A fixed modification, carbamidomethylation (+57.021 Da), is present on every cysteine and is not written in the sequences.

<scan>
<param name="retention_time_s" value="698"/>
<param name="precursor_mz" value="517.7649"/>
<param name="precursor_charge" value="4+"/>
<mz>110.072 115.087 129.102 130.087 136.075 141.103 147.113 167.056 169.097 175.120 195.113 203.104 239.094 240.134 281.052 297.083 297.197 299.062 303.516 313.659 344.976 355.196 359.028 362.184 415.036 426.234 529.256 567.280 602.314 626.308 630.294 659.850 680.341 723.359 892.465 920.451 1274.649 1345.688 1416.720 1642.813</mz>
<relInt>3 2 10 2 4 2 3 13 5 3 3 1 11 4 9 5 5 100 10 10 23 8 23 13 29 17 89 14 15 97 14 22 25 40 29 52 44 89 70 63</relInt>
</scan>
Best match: APKEPEGPGRPSAAPPPCPR, almost certain
Mods: only the fixed ones
Chemical formula: C89H142N28O27S
Calculated mass: 2067.0320 Da
Mass error: -0.7 ppm
Intensity explained: 58%
Protein: Uncharacterized protein (CHLRE_05g238364v5, A0A2K3DT10)
Explained peaks:
m/z 626.308: y5
m/z 529.256: y4
m/z 1345.688: b14
m/z 1416.720: y14
m/z 1642.813: y16
m/z 1274.649: b13
m/z 723.359: y6
m/z 426.234: b4
m/z 602.314: b12(2+)
m/z 362.184: y6(2+)
m/z 313.659: y5(2+)
m/z 355.196: int(PKE)
m/z 169.097: b2
m/z 240.134: int(AAP)
m/z 175.120: y1
m/z 195.113: int(PP)
m/z 141.103: a2

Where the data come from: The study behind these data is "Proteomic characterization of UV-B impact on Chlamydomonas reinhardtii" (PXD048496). Biological source: Chlamydomonas reinhardtii. Conditions of this sample: material: cells, membrane-enriched pellet; treatment: control (UV-B blocked); time: 16 h; medium: High Salt Medium. Protease for the digest: trypsin. Measurements were performed with Q Exactive HF as the instrument.